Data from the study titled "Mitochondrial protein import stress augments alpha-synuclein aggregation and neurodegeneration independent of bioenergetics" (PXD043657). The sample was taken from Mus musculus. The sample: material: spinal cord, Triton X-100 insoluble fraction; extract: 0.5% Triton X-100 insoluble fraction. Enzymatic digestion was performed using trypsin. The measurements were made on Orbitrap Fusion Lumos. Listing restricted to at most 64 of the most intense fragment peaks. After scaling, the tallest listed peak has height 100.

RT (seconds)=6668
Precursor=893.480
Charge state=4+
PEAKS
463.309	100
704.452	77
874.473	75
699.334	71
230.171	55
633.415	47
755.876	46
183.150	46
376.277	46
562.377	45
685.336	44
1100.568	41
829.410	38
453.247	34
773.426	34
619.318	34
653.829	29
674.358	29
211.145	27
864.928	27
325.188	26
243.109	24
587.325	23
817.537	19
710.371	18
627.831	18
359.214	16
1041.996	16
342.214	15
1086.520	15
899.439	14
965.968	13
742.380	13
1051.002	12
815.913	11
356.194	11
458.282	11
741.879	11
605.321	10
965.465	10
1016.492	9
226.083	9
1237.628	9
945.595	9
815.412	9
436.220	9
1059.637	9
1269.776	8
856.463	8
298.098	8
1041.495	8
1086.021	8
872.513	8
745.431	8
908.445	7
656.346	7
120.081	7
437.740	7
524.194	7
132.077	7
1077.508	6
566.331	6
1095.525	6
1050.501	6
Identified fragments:
376.277,y(1)+
463.309,y(2)+
562.377,y(3)+
633.415,y(4)+
704.452,y(5)+
817.537,y(6)+
945.595,y(7)+
1059.637,y(8)+
1269.776,y(10)+
359.214,b(1)+
458.282,b(2)+
587.325,b(3)+
674.358,b(4)+
773.426,b(5)+
874.473,b(6)+
1100.568,b(8)+
1237.628,b(9)+
619.318,b(9)++
699.334,b(10)++
755.876,b(11)++
829.410,b(12)++
864.928,b(13)++
908.445,b(14)++
965.465,b(15)++
656.346,b(4)-H2O+
856.463,b(6)-H2O+
899.439,b(14)-H2O++
1050.501,b(17)-H2O++
1051.002,b(17)-NH3++
1086.021,b(18)-H2O++
1086.520,b(18)-NH3++
745.431,a(5)+
183.150,int(LP-CO)
211.145,int(LP)
243.109,int(NQ)
298.098,int(HC(cam))
325.188,int(PIN)
356.194,int(INQ)
453.247,int(PINQ)
524.194,int(PEHC(cam))
566.331,int(PINQI)
120.081,imm(F)
230.171,tag ion
965.968,b(15)++ 13C
Likeliest peptide: (tmt)-EVESVTPEHC(cam)IFASNTSALPINQIAAVSK(tmt) (prob. 0.99)
Modifications: a TMT 6/10/11-plex tag on the N-terminus, carbamidomethylation on C10 and a TMT 6/10/11-plex tag on K29; Chemical formula: C151[13C]8H258N38[15N]2O50S; Calculated monoisotopic mass: 3569.8805 Da; Backbone bonds with an ion: 23 of 28; Precursor neutral mass: 3569.891 Da; Residues whose order the peaks leave open: P7-E8, T16-L19, P20-I21